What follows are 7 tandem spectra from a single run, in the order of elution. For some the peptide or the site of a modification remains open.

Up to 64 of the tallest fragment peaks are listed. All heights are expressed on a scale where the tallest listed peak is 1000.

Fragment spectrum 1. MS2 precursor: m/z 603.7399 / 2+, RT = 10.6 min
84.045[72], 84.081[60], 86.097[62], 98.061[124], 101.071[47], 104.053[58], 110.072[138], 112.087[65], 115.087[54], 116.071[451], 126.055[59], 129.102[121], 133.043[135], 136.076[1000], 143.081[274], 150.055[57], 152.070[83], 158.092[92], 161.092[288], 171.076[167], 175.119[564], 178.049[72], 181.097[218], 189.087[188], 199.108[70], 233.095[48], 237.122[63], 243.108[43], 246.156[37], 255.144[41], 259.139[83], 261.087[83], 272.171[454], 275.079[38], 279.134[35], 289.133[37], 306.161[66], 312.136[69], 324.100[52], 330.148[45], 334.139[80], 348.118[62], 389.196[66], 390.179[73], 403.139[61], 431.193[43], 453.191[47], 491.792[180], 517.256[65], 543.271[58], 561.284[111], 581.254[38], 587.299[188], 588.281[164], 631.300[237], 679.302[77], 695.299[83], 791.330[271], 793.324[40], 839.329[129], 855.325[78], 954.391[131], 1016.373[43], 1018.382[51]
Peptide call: STYC(cam)NQM(ox)MR
Assignment confidence: almost certain
Chemical formula: C46H75N15O17S3
Cleavages seen: 7 of 8
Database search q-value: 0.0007
Taxon: Homo sapiens
Order not fixed by the main ion series: S1-T2
Assigned peaks: 136.076 imm. Y, 175.119 y1, 161.092 a2, 791.330 y6-CH4SO, 631.300 y5-CH4SO, 189.087 b2, 171.076 b2-H2O, 133.043 imm. C(cam), 954.391 y7-CH4SO, 158.092 y1-NH3, 695.299 y5, 334.139 b3-H2O, 855.325 y6, 84.045 imm. Q-NH3, 389.196 y3-CH4SO, 306.161 y2, 112.087 imm. R-NH3, 517.256 y4-CH4SO, 403.139 int C(cam)NQ, 104.053 imm. M, 1018.382 y7, 101.071 imm. Q, 453.191 y3, 581.254 y4, 289.133 y2-NH3

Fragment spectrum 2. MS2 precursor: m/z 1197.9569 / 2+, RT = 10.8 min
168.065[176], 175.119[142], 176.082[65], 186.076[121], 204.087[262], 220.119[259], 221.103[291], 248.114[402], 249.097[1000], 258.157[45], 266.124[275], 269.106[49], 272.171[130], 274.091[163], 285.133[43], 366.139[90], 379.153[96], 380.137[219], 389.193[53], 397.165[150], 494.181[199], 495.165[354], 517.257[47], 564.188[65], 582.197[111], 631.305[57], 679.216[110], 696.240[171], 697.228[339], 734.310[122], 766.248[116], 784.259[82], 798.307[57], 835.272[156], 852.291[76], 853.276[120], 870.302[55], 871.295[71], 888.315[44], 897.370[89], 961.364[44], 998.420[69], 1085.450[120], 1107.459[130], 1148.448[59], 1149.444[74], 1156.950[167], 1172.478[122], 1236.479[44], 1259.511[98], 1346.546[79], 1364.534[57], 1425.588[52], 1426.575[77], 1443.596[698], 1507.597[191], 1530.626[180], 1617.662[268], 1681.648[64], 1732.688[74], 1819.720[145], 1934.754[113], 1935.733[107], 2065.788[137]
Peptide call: QHMDSDSSPSSSSTYCNQM(ox)MR
Assignment confidence: about even
Also possible: QHMDSDSSPSSSSTYCNQMM(ox)R (about even)
Taxon: Homo sapiens
Assigned peaks (top candidate): 249.097 b2-NH3, 1443.596 y13-CH4SO, 248.114 b2-H2O, 495.165 b4-NH3, 697.228 b6-NH3, 266.124 b2, 1617.662 y15-CH4SO, 380.137 b3-NH3, 494.181 b4-H2O, 1507.597 y13, 1530.626 y14-CH4SO, 696.240 b6-H2O, 397.165 b3, 1819.720 y17-CH4SO, 175.119 y1, 2065.788 y19-CH4SO, 734.310 y6-CH4SO, 1172.478 y10-CH4SO, 1085.450 y9-CH4SO, 1934.754 y18-CH4SO, 582.197 b5-NH3, 1259.511 y11-CH4SO, 379.153 b3-H2O, 897.370 y7-CH4SO, 784.259 b7-NH3, 1346.546 y12-CH4SO, 1149.444 y9, 1732.688 y16-CH4SO, 871.295 b8-NH3, 998.420 y8-CH4SO, 1681.648 y15, 798.307 y6, 870.302 b8-H2O, 389.193 y3-CH4SO, 269.106 int HM, 517.257 y4-CH4SO, 1236.479 y10, 888.315 b8, 961.364 y7

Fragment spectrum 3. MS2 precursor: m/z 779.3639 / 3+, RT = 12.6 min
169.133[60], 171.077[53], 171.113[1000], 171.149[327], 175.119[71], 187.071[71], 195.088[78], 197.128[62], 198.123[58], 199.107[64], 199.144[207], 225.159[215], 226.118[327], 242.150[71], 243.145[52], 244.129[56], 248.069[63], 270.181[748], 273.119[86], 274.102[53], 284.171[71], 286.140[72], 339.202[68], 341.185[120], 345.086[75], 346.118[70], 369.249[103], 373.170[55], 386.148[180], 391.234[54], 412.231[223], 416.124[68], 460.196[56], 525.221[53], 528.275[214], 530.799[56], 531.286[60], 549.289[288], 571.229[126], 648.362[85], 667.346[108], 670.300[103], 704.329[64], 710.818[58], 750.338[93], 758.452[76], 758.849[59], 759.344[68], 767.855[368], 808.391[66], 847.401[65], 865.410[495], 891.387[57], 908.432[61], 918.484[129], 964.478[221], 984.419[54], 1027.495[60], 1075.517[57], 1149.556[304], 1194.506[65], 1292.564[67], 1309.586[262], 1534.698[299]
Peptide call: AVVVADSC(cam)PQC(cam)GQVGC(cam)VHAGHK
Assignment confidence: almost certain
Chemical formula: C95H154N32O31S3
Cleavages seen: 14 of 21
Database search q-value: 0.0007
Taxon: Homo sapiens
Order not fixed by the main ion series: A1-V2, A5-D6, S7-C8, P9-Q10, G12-Q13, A19-G20, H21-K22
Assigned peaks: 171.113 b2, 270.181 b3, 865.410 y8, 767.855 y14++, 226.118 int PQ, 171.149 int VV-CO, 1149.556 y11, 1534.698 y14, 549.289 y5, 1309.586 y12, 412.231 y4, 964.478 y9, 199.144 int VV, 386.148 int C(cam)PQ, 571.229 int PQC(cam)GQ, 369.249 b4, 670.300 int PQC(cam)GQV, 648.362 y6, 195.088 int GH, 286.140 int VAD, 284.171 y2, 187.071 int AD, 346.118 int QC(cam)G, 759.344 y14-NH3++, 1292.564 y12-NH3, 808.391 y7, 248.069 int SC(cam), 1027.495 b10, 710.818 y13-NH3++, 198.123 int PQ-CO, 1075.517 y10-NH3, 891.387 y16++, 373.170 int VADS, 984.419 y18++, 274.102 int ADS

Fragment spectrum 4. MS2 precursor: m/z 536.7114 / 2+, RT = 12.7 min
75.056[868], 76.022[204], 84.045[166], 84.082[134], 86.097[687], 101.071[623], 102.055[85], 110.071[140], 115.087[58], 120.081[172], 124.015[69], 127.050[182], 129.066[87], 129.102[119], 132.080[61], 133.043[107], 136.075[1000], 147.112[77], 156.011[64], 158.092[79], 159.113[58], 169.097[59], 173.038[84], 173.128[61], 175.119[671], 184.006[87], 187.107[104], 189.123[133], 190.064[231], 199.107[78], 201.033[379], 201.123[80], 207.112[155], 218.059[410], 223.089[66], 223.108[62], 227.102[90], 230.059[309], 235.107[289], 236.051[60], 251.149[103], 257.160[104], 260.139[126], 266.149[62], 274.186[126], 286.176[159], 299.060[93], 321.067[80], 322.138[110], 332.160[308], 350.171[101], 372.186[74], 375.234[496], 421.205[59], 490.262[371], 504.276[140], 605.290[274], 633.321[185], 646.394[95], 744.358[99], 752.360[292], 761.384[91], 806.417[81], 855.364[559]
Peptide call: C(cam)C(cam)FDDTVR
Assignment confidence: almost certain
Chemical formula: C42H65N13O16S2
Cleavages seen: 6 of 7
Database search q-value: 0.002
Taxon: Homo sapiens
Order not fixed by the main ion series: none
Assigned peaks: 175.119 y1, 375.234 y3, 490.262 y4, 752.360 y6, 605.290 y5, 120.081 imm. F, 274.186 y2, 133.043 a1, 257.160 y2-NH3, 321.067 b2, 158.092 y1-NH3

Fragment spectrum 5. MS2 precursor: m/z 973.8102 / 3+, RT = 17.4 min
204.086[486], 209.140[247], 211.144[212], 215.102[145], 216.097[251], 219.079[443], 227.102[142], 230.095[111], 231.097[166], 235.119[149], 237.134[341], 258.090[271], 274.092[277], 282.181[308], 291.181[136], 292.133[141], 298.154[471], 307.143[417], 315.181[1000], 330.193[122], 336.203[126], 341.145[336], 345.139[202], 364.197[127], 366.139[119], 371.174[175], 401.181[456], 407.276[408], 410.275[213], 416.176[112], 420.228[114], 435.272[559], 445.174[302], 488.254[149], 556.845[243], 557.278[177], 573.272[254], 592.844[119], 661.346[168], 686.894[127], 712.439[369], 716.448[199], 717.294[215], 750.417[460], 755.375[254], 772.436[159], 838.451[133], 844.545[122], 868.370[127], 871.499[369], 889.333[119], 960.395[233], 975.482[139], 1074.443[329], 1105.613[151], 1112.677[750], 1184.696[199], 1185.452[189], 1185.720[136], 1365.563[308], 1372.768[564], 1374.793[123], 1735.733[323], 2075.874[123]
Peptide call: VVVHPLAKPGADPC(cam)LYQNGGC(cam)EHIC(cam)K
Assignment confidence: highly likely
Chemical formula: C126H199N37O37S3
Cleavages seen: 10 of 25
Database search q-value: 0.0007
Taxon: Homo sapiens
Order not fixed by the main ion series: V1-H4, P5-A7, P9-D12, P13-L15, Y16-Q17, G19-E22, C25-K26
Assigned peaks: 435.272 b4, 307.143 y2, 407.276 a4, 341.145 int PGAD, 1074.443 y9, 1735.733 y14, 1365.563 y11, 282.181 int PLA, 960.395 y8, 410.275 int PLAK, 1184.696 b12, 716.448 b7, 557.278 y4, 371.174 int PC(cam)L, 868.370 y14++, 336.203 int VVH, 2075.874 y18, 844.545 b8, 592.844 b12++, 420.228 y3

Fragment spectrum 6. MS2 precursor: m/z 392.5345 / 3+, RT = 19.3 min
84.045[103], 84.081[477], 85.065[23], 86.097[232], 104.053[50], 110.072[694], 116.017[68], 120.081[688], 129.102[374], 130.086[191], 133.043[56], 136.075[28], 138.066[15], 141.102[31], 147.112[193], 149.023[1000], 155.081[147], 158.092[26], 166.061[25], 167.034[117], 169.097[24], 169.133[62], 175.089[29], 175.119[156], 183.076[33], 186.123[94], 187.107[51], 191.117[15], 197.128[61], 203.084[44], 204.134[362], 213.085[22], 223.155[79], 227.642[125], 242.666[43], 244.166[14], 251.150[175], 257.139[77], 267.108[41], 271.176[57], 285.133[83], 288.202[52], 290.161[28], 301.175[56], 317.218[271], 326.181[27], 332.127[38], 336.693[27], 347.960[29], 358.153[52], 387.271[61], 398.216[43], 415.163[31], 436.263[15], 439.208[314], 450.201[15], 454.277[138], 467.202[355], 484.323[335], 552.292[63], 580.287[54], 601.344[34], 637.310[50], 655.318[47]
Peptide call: MAETC(cam)VPVLR
Assignment confidence: highly likely
Chemical formula: C49H86N14O15S2
Cleavages seen: 6 of 9
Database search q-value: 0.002
Taxon: Homo sapiens
Order not fixed by the main ion series: M1-A2, T4-V6
Assigned peaks: 484.323 y4, 86.097 imm. L/I, 175.119 y1, 84.045 imm. E-H2O, 387.271 y3, 271.176 y2-NH3, 133.043 imm. C(cam), 288.202 y2, 104.053 imm. M, 203.084 b2, 242.666 y4++, 332.127 b3, 415.163 b4-H2O, 175.089 a2, 158.092 y1-NH3

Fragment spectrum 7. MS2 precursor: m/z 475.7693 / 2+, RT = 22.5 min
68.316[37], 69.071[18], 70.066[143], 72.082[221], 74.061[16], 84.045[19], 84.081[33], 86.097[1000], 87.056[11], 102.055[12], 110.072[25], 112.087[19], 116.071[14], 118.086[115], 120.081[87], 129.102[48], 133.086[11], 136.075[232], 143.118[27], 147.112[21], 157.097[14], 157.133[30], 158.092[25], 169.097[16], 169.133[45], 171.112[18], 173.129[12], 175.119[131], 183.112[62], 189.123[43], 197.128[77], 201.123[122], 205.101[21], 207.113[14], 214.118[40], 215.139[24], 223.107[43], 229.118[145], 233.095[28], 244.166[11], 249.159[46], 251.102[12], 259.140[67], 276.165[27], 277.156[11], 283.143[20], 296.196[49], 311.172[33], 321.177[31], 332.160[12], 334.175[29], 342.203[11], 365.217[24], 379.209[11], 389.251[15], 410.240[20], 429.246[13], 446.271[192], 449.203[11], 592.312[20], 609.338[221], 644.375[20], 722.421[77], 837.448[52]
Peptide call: LDIYGITR
Assignment confidence: almost certain
Chemical formula: C43H71N11O13
Cleavages seen: 7 of 7
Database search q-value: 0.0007
Taxon: Homo sapiens
Order not fixed by the main ion series: none
Assigned peaks: 86.097 imm. L/I, 136.075 imm. Y, 609.338 y5, 446.271 y4, 229.118 b2, 175.119 y1, 201.123 a2, 722.421 y6, 197.128 int IT-H2O, 259.140 y2-NH3, 837.448 y7, 249.159 int IY-CO, 334.175 int IYG, 276.165 y2, 143.118 int GI-CO, 158.092 y1-NH3, 215.139 int IT, 592.312 y5-NH3, 112.087 imm. R-NH3, 171.112 int GI, 74.061 imm. T, 389.251 y3, 429.246 y4-NH3, 277.156 int IY, 342.203 b3, 449.203 int DIYG

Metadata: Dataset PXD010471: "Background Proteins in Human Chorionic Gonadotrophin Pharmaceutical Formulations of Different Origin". Sample: Homo sapiens. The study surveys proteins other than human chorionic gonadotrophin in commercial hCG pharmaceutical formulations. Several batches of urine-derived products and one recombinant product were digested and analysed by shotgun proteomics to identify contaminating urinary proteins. Digest: trypsin. The spectra come from Q Exactive, and fragmentation was by HCD.